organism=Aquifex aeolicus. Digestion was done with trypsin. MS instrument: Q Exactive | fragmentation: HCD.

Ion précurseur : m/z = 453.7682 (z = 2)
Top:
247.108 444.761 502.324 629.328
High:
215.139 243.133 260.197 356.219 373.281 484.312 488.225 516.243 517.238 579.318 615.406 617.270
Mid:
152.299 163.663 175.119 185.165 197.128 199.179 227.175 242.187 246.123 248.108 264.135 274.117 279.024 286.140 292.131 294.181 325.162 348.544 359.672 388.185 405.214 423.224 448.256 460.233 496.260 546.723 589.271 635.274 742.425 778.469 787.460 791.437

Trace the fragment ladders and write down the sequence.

For the precursor at m/z 453.7682 in charge state 2+, the neutral mass is 905.522 Da.

We read the y series from the C-terminus, starting from water plus a proton (19.018):
y2 260.197: +241.179 = a gap that fits K + L/I (order open)
y3 373.281: +113.084 = L/I
y4 502.324: +129.043 = E
y5 615.406: +113.082 = L/I
y6 778.469: +163.063 = Y
How far from the last y ion to MH+? 128.06 = Q

Start at 1.007 (a proton) and follow the b series from the N-terminus:
b2 292.131: +291.124 = a gap that fits Q + Y (order open)
b3 405.214: +113.083 = L/I

So far the sequence reads QYLEL[241.179], with masses in place of the unread parts. Any L could be I.

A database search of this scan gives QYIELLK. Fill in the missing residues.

- LK: calculated 241.179, observed 241.179
Calculated mass 905.522 Da; observed 905.522 Da.

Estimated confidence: near certain
Assignments:
- internal-LL-CO, 199.179
- internal-IE-CO, 215.139
- internal-LL, 227.175
- y2-H2O, 242.187
- internal-IE, 243.133
- y2, 260.197
- a2, 264.135
- b2-H2O, 274.117
- b2, 292.131
- internal-IEL, 356.219
- y3, 373.281
- b3-NH3, 388.185
- b3, 405.214
- precursor-H2O²⁺, 444.761
- y4-H2O, 484.312
- y4, 502.324
- b4-H2O, 516.243
- y5, 615.406
- b5-H2O, 629.328
- y6, 778.469